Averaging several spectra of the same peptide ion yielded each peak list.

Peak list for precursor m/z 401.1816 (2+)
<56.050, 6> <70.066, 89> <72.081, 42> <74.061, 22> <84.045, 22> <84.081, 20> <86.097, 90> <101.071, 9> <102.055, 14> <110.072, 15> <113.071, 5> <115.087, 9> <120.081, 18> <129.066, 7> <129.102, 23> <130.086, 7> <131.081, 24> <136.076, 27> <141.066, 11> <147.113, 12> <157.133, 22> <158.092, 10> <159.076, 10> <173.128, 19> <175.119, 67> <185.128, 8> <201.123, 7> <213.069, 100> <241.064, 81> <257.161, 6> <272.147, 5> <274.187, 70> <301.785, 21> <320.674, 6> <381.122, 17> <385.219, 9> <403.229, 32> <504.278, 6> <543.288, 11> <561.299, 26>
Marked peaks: 70.066 immonium P, 72.081 immonium V, 74.061 immonium T, 84.045 immonium E-H2O, 102.055 immonium E, 131.081 internal GT-CO, 141.066 internal GT-H2O, 158.092 y(1)-NH3, 159.076 internal GT, 175.119 y(1), 213.069 a(2), 241.064 b(2), 257.161 y(2)-NH3, 272.147 y(5)-H2O++, 274.187 y(2), 320.674 y(6)-H2O++, 381.122 b(4)-H2O, 385.219 y(3)-H2O, 403.229 y(3), 504.278 y(4), 543.288 y(5)-H2O, 561.299 y(5)
Leading candidate: C(+39.99)PGTEVR (very high)
Modifications: cyclised carbamidomethylation on C1; From protein: Ketol-acid reductoisomerase (NADP(+)) (ilvC, P05793); Residues the ladder does not order: C1-P2

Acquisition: Taxon: Escherichia coli. Fragmented using HCD.